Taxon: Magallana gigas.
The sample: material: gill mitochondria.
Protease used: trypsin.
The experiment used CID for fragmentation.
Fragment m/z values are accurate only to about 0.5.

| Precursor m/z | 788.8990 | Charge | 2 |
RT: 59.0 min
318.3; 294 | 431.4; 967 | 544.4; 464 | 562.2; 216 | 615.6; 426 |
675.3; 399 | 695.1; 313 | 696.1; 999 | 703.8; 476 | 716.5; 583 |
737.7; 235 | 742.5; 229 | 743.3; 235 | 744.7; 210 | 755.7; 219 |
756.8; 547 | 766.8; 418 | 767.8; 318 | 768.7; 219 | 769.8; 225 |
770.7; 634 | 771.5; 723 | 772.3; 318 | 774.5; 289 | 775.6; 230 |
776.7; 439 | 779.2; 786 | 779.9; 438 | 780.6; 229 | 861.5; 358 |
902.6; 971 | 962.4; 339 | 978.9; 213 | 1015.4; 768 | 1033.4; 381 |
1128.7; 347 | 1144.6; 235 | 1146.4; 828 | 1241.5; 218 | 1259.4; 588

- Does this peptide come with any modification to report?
  Yes. On the peptide: oxidation on M4.

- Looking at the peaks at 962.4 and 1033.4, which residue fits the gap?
  The residue matching the gap of 71.0 is alanine (A), residue mass 71.0.

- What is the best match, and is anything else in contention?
    AVDM(ox)ELDATAILGNK [very high, 99%]

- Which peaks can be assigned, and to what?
  m/z 318.3: y3
m/z 431.4: y4
m/z 544.4: y5
m/z 562.2: b5
m/z 615.6: y6
m/z 675.3: b6
m/z 703.8: y13(2+)
m/z 716.5: y7
m/z 744.7: y14-H2O(2+)
m/z 779.9: prec-H2O(2+)
m/z 861.5: b8
m/z 902.6: y9
m/z 962.4: b9
m/z 1015.4: y10
m/z 1033.4: b10
m/z 1144.6: y11
m/z 1146.4: b11
m/z 1241.5: b12-H2O

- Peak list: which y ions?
  y3, y4, y5, y6, y7, y9, y10, y11 and y13.